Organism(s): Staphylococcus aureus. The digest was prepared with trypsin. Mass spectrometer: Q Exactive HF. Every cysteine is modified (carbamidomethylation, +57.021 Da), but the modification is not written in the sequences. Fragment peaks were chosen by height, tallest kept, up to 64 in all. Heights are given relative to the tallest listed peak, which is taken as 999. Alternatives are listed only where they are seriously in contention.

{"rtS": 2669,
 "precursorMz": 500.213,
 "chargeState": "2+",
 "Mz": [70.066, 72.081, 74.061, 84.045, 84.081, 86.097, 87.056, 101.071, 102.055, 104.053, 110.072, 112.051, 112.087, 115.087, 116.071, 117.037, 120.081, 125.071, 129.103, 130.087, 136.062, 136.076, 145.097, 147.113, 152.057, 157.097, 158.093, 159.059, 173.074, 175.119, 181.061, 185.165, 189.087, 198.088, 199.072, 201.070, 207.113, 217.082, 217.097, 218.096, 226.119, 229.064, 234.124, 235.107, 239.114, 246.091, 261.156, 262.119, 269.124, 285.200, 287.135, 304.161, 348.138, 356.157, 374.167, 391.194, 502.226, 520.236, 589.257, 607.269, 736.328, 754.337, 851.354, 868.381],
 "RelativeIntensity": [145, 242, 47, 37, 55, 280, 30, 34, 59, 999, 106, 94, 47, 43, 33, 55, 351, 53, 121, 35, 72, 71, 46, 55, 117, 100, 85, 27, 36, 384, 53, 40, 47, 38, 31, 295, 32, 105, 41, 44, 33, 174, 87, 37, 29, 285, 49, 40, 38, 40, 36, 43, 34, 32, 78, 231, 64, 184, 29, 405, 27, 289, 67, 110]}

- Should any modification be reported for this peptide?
  The answer is no.

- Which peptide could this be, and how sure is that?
  MNFSESER, probability 99%

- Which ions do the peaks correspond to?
  m/z 84.05: imm. E-H2O
m/z 87.06: imm. N
m/z 102.06: imm. E
m/z 104.05: imm. M
m/z 112.09: imm. R-NH3
m/z 120.08: imm. F
m/z 158.09: y1-NH3
m/z 175.12: y1
m/z 189.09: int(SE-CO)
m/z 199.07: int(SE-H2O)
m/z 207.11: int(FS-CO)
m/z 217.08: int(SE)
m/z 217.10: int(FS-H2O)
m/z 218.10: a2
m/z 229.06: b2-NH3
m/z 234.12: int(NF-CO)
m/z 235.11: int(FS)
m/z 246.09: b2
m/z 262.12: int(NF)
m/z 287.14: y2-NH3
m/z 304.16: y2
m/z 374.17: y3-NH3
m/z 391.19: y3
m/z 502.23: y4-H2O
m/z 520.24: y4
m/z 589.26: y5-H2O
m/z 607.27: y5
m/z 736.33: y6-H2O
m/z 754.34: y6
m/z 851.35: y7-NH3
m/z 868.38: y7